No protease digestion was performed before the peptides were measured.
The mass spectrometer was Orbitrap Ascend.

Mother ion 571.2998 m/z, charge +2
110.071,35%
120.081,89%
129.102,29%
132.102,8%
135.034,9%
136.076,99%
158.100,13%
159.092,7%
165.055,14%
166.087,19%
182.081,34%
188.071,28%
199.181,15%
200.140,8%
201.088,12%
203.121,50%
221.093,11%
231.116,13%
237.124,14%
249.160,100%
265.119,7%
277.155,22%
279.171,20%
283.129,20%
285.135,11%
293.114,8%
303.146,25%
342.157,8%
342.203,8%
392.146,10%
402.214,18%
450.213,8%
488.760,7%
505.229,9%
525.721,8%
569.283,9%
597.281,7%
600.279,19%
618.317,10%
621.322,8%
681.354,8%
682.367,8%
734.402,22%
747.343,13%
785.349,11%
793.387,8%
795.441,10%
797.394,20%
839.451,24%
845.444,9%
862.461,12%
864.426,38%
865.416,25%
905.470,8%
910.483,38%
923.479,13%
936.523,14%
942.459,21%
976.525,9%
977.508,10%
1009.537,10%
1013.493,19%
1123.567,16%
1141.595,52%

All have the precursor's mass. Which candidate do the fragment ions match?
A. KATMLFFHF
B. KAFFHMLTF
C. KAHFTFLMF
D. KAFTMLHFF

Option A.

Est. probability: 0.99
Annotated peaks:
110.071: imm(H)
120.081: imm(F)
166.087: y1
200.140: b2
285.135: y2-H2O
303.146: y2
450.213: y3
488.760: b8²⁺
597.281: y4
839.451: b7
942.459: y7
1013.493: y8
1141.595: precursor
Probably co-isolated: MVLDIVQHW, charge 2, m/z 570.80; its peaks: b2 231.116, y2 342.157, y4 569.283, y5 682.367, y6 797.394, y7 910.483